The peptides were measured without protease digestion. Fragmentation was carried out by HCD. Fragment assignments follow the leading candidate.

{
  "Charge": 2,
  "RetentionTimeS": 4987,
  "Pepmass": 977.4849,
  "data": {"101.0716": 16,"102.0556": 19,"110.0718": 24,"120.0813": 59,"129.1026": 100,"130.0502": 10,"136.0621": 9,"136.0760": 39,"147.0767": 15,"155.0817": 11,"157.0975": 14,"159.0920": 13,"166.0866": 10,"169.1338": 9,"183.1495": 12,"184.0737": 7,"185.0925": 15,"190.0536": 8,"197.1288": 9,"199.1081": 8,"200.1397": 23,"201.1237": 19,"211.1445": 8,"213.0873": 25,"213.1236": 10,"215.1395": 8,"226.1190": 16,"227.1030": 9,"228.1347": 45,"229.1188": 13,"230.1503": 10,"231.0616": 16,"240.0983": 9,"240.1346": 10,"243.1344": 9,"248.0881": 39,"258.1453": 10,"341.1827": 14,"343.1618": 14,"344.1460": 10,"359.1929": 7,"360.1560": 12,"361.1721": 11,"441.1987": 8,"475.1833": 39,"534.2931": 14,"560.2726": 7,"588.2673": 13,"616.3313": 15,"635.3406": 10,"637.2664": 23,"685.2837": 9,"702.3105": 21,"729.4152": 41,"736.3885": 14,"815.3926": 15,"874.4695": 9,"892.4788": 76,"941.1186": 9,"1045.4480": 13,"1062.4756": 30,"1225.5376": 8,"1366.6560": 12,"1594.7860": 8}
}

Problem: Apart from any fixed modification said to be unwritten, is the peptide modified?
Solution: Negative.

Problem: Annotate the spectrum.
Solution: {"y2 +ND": 248.0881, "y3 +L": 361.1721, "y9": 1062.4756, "y10 +Y": 1225.5376, "b2 +GV": 157.0975, "b3 +T": 258.1453, "b4 +T": 359.1929, "b6 +KE": 616.3313, "b7 +L": 729.4152, "b8 +Y": 892.4788, "b12": 1366.6560, "y2-NH3": 231.0616, "y3-H2O": 343.1618, "y3-NH3": 344.1460, "y9-NH3": 1045.4480, "b3-H2O": 240.1346, "b4-H2O": 341.1827, "b8-H2O": 874.4695, "a2": 129.1026, "a3": 230.1503, "internal-PD-CO": 185.0925, "internal-LN-CO": 200.1397, "internal-VT": 201.1237, "internal-PD": 213.0873, "internal-EL-CO": 215.1395, "internal-LN": 228.1347, "internal-DL": 229.1188, "internal-EL": 243.1344, "internal-PDF": 360.1560, "internal-PDFD": 475.1833, "internal-KELY": 534.2931, "internal-PDFDL": 588.2673, "internal-PDFDLN": 702.3105, "E immonium": 102.0556, "F immonium": 120.0813, "Y immonium": 136.0760}

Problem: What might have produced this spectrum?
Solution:
* GVTTKELYPDFDLNLND, 0.99

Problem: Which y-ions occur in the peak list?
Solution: y2, y3, y9 and y10.

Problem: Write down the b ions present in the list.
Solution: b2, b3, b4, b6, b7, b8 and b12.